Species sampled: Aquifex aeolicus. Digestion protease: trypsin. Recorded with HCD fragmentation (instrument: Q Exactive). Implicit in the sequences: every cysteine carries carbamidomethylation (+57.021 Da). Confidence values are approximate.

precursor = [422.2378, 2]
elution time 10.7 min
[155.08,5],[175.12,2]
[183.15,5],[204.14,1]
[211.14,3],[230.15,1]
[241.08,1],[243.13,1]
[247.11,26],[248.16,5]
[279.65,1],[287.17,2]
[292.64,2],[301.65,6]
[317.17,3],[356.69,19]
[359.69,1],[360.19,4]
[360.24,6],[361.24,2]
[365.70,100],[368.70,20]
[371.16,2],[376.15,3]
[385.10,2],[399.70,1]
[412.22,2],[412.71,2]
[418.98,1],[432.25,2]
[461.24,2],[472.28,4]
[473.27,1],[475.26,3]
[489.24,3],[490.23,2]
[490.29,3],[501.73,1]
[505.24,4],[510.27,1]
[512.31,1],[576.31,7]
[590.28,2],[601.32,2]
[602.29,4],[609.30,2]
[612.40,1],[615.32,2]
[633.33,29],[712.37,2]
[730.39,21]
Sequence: IPGTDGRK
How sure: 0.99
Modified residues: none | Elemental formula: C35H62N12O12 | Error: +0.0 ppm | From protein: Tryptophan--tRNA ligase (trpS, O67115) | Protein's organism: Aquifex aeolicus | Measured neutral mass: 842.461 Da
Peak annotations: internal PG = 155.08; a2 = 183.15; b2 = 211.14; y5-H2O 2+ = 279.65; y6 2+ = 317.17; y7-H2O 2+ = 356.69; y3 = 360.24; y7 2+ = 365.70; internal PGTD = 371.16; y4 = 475.26; y5 = 576.31; y6-H2O = 615.32; y6 = 633.33; y7-H2O = 712.37; y7 = 730.39